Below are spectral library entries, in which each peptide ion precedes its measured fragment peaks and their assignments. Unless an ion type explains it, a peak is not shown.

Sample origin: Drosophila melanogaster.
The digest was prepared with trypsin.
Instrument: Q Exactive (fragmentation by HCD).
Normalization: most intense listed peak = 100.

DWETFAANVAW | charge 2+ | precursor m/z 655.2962
102.055 9 imm(E)
120.081 42 imm(F)
159.092 46 imm(W)
186.088 16 int AN
186.124 7 int NV-CO
187.087 18 y1-H2O
205.097 100 y1
214.119 8 int NV
219.112 5 int FA
231.097 5 int ET
249.124 7 int TF
257.125 7 int AAN
258.125 5 y2-H2O
274.118 55 a2
276.134 42 y2
284.103 19 b2-H2O
285.156 19 int ANV
302.113 42 b2
320.161 5 int TFA
356.192 10 int AANV
431.154 12 b3
514.192 10 b4-H2O
532.201 9 b4
661.264 9 b5-H2O
732.295 7 b6-H2O
750.306 12 b6
803.328 8 b7-H2O
821.344 10 b7
917.375 6 b8-H2O
Confidence in the match: 0.99